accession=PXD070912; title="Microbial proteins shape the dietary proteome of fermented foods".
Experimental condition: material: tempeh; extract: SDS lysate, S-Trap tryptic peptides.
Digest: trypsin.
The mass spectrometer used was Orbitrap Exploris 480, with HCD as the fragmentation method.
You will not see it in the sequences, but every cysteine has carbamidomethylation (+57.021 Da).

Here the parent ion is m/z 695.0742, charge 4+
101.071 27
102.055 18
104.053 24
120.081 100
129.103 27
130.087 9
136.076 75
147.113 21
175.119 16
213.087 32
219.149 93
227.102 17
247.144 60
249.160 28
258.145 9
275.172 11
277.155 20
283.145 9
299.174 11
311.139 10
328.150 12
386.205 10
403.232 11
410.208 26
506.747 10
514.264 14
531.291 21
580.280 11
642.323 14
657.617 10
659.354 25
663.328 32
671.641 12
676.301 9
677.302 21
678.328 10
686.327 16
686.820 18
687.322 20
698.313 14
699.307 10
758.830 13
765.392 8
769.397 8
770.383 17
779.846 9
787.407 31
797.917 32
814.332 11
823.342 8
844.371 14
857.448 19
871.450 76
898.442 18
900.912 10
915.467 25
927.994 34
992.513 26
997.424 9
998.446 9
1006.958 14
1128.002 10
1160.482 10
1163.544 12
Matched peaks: 120.081 (imm(F)); 219.149 (a2); 136.076 (imm(Y)); 247.144 (b2); 213.087 (int(PD)); 787.407 (y6); 249.160 (int(YL-CO)); 129.103 (y1-H2O); 101.071 (imm(Q)); 410.208 (b3); 915.467 (y7); 659.354 (y5); 104.053 (imm(M)); 531.291 (y4); 147.113 (y1); 687.322 (y11++); 277.155 (int(YL)); 102.055 (imm(E)); 898.442 (y7-NH3); 770.383 (y6-NH3); 227.102 (int(PE)); 1006.958 (y16++); 642.323 (y5-NH3); 514.264 (y4-NH3); 844.371 (y13++); 328.150 (int(PET)); 403.232 (y3); 275.172 (y2); 900.912 (y14++); 678.328 (y11-H2O++); 311.139 (int(FY)); 1128.002 (y19++); 386.205 (y3-NH3); 130.087 (y1-NH3); 998.446 (y16-NH3++); 258.145 (y2-NH3); 283.145 (int(FY-CO)); 765.392 (b7)
Ranking:
  VFYLAGNPDIEYPETMQQQQQQK plus a sodium ion in place of a proton (+21.982 Da), site not determined: very likely